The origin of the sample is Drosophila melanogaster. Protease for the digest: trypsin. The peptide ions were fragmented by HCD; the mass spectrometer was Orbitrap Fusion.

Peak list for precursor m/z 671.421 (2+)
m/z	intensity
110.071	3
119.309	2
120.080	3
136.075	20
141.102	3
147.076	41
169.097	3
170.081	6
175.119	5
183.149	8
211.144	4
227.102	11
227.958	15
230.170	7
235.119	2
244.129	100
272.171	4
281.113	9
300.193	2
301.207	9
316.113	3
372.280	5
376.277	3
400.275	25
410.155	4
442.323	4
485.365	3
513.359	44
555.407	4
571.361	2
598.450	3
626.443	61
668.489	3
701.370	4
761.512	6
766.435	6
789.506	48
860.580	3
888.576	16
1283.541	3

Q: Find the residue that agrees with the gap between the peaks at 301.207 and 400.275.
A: Difference 99.068, in line with valine (V) (residue mass 99.068).

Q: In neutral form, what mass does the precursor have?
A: 1340.827 Da, calculated as (m/z − 1.00728) × 2.

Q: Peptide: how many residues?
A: Length: 10 residues.

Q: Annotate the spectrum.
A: [(136.075, "Y immonium"), (147.076, "y1"), (183.149, "internal PI-CO"), (211.144, "internal PI"), (227.102, "y2-NH3"), (230.170, "whole tag"), (244.129, "y2"), (301.207, "b1"), (372.280, "a2"), (400.275, "b2"), (485.365, "a3"), (513.359, "b3"), (598.450, "a4"), (626.443, "b4"), (761.512, "a5"), (789.506, "b5"), (860.580, "a6"), (888.576, "b6")]

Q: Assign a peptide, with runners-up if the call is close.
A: [TMT6plex]-AVIIYVPIPQ
Probability: 0.99

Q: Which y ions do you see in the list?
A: y1 and y2.